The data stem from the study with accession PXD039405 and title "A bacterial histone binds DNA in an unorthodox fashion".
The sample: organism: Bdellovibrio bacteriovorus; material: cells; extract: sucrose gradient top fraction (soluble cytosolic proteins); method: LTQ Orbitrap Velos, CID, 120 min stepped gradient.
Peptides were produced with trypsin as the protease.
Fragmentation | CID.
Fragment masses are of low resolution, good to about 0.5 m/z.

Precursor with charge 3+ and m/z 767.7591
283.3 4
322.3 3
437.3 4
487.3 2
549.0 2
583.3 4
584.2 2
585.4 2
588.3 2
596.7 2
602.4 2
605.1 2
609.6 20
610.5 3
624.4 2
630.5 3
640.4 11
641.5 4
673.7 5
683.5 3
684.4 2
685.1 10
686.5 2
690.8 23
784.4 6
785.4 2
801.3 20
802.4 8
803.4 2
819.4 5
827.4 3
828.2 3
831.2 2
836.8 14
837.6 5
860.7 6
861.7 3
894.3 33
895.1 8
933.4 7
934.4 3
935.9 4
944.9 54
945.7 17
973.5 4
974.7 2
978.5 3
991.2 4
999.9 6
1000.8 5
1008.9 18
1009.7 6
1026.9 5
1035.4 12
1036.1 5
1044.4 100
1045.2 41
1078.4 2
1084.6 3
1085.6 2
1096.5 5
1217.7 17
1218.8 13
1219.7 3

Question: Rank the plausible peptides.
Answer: TIAQTDATPGKPFIEPQFVLK
Certainty: 99%

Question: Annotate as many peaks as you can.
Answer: y10++ at 609.6, y11++ at 673.7, b7-H2O at 683.5, y19-H2O+++ or y19-NH3+++ at 690.8, b8-H2O at 784.4, y14++ at 801.3, y15++ at 836.8, y7 at 860.7, y7 isotope at 861.7, y16++ at 894.3, y17++ at 944.9, y8 at 973.5, y8 isotope at 974.7, y18++ at 1008.9, y19-H2O++ or y19-NH3++ at 1035.4, y19++ at 1044.4, b11 at 1084.6, b11 isotope at 1085.6, y10 at 1217.7, y10 isotope at 1218.8

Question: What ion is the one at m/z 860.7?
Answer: Assignment for m/z 860.7: y7, i.e. the last 7 residues (EPQFVLK), charge 1+.

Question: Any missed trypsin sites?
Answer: Count: 0.